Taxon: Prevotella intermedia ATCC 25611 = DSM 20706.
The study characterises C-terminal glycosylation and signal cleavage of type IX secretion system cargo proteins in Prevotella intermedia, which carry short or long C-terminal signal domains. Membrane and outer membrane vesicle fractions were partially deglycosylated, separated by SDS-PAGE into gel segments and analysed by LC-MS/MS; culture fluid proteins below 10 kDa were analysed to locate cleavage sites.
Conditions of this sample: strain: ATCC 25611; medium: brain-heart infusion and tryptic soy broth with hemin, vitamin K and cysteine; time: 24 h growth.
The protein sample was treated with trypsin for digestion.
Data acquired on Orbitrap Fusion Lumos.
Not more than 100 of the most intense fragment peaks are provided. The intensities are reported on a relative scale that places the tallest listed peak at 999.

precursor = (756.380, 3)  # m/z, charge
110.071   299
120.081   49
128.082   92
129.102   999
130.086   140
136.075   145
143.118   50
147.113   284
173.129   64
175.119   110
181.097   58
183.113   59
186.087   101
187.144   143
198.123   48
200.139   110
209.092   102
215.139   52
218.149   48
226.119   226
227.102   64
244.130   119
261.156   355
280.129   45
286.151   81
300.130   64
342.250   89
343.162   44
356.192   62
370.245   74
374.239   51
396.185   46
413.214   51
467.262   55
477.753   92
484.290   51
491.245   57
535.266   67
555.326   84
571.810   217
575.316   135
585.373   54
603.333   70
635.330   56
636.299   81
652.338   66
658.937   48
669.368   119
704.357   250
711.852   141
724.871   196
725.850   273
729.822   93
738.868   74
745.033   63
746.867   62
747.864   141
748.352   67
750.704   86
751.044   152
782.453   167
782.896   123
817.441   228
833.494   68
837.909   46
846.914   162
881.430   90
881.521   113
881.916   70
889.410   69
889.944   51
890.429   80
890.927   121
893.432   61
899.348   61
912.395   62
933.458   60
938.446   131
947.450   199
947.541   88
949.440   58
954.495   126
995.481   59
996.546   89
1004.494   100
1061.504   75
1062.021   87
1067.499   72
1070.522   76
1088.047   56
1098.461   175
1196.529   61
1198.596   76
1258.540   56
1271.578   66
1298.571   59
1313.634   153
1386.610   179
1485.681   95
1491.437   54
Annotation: 147.113 -> y1 +K; 261.156 -> y2 +N; 374.239 -> y3 +I; 575.316 -> y5 +SN; 704.357 -> y6 +E; 817.441 -> y7 +I; 954.495 -> y8 +H; 477.753 -> y8++; 535.266 -> y9++ +D; 1271.578 -> y11 +SD; 636.299 -> y11++; 1386.610 -> y12 +D; 1485.681 -> y13 +V; 949.440 -> y17++; 200.139 -> b2 +KA; 370.245 -> b4 +GI; 484.290 -> b5 +N; 555.326 -> b6 +A; 669.368 -> b7 +N; 782.453 -> b8 +L; 881.521 -> b9 +V; 996.546 -> b10 +D; 1198.596 -> b12 +SD; 1313.634 -> b13 +D; 725.850 -> b14++ +H; 846.914 -> b16++ +IE; 890.429 -> b17++ +S; 947.450 -> b18++ +N; 129.102 -> y1-H2O; 130.086 -> y1-NH3; 244.130 -> y2-NH3; 1061.504 -> y20-NH3++; 183.113 -> b2-NH3; 120.081 -> b3-H2O++; 467.262 -> b5-NH3; 652.338 -> b7-NH3; 837.909 -> b16-H2O++; 881.430 -> b17-H2O++; 881.916 -> b17-NH3++; 938.446 -> b18-H2O++; 995.481 -> b19-NH3++; 342.250 -> a4; 750.704 -> precursor-NH3+++; 186.087 -> internal NA; 300.130 -> internal NAN; 356.192 -> internal AGIN; 413.214 -> internal INAN; 110.071 -> H immonium; 751.044 -> precursor-NH3+++ M+1; 890.927 -> b17++ M+1
Suggested sequence: KAGINANLVDSDDHIESNINK - 99%
Elemental formula: C94H155N29O36 | Matched intensity: 62% | From protein: Elongation factor Ts (tsf, A0A2A6EEM9) | Location: 225-245 | Protein's organism: Prevotella intermedia | Measured neutral mass: 2266.118 Da | Order not shown by the fragments: K1-A2, G3-I4, S11-D12